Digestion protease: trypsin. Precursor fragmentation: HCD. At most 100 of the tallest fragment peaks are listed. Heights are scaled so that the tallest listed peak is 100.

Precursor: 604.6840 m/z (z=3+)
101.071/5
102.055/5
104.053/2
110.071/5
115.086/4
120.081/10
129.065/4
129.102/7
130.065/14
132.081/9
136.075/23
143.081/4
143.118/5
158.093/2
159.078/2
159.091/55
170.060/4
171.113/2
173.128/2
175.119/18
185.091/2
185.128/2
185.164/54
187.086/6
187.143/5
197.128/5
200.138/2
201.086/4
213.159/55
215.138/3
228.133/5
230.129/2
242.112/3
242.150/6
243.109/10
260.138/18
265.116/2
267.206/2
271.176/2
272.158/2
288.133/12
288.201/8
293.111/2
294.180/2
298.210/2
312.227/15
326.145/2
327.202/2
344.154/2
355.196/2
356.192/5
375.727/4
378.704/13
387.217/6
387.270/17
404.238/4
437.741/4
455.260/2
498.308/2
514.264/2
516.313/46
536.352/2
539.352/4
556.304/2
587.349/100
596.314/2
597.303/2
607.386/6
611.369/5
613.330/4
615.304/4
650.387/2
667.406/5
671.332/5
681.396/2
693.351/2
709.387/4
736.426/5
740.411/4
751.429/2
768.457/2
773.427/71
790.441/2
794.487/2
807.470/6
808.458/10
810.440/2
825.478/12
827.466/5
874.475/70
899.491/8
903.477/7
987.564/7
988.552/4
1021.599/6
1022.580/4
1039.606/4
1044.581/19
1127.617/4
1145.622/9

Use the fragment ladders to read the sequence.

The precursor is at m/z 604.6840, its charge is 3+, and its neutral mass is 1811.030 Da.

y series, reading in from the C-terminus, initial value water plus a proton (19.018):
y1 175.119: +156.101 = R
y2 288.201: +113.082 = L/I
y3 387.270: +99.069 = V
y4 516.313: +129.043 = E
y5 587.349: +71.036 = A
y6 773.427: +186.078 = W
y7 874.475: +101.048 = T
y8 987.564: +113.089 = L/I
y9 1044.581: +57.017 = G
y10 1145.622: +101.041 = T
From the final y ion to the full peptide (MH+): 666.42 = a gap of unknown composition

In the b series, reading runs from the N-terminus and begins at a proton (1.007):
b2 213.159: +212.152 = possibly L/I + V
b3 312.227: +99.068 = V
b5 539.352: +227.125 = possibly A + R, or L/I + N, or Q + V
b6 667.406: +128.054 = Q
b7 768.457: +101.051 = T
b8 825.478: +57.021 = G
b10 1039.606: +214.128 = possibly L/I + T

Putting the steps together: {212.152}V{227.125}QTGLTWAEVLR. This is not a full sequence. Read L as L or I.

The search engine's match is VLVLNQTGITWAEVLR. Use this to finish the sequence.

Gap 212.152 -> VL (212.152)
Gap 227.125 -> LN (227.127)
Calculated mass 1811.031 Da; observed 1811.030 Da.

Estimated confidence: high, 99%
Matched peaks: 101.071: imm(Q) | 102.055: imm(E) | 143.118: int. GI-CO | 158.093: y1-NH3 | 159.091: imm(W) | 171.113: int. GI | 175.119: y1 | 185.164: a2 | 187.143: int. IT-CO | 197.128: int. IT-H2O | 200.138: int. LN-CO | 201.086: int. AE | 213.159: b2 | 215.138: int. IT | 228.133: int. LN | 243.109: int. NQ | 260.138: int. TW-CO | 271.176: y2-NH3 | 272.158: int. TGI | 288.133: int. TW | 288.201: y2 | 294.180: y5++ | 312.227: b3 | 326.145: int. NQT-H2O | 327.202: int. VLN | 344.154: int. NQT | 356.192: int. LNQ | 378.704: y6-NH3++ | 387.217: y6++ | 387.270: y3 | 437.741: y7++ | 455.260: int. VLNQ | 498.308: y4-H2O | 516.313: y4 | 539.352: b5 | 587.349: y5 | 650.387: b6-NH3 | 667.406: b6 | 751.429: b7-NH3 | 768.457: b7 | 773.427: y6 | 807.470: b8-H2O | 808.458: b8-NH3 | 825.478: b8 | 874.475: y7 | 987.564: y8 | 1021.599: b10-H2O | 1022.580: b10-NH3 | 1039.606: b10 | 1044.581: y9 | 1127.617: y10-H2O | 1145.622: y10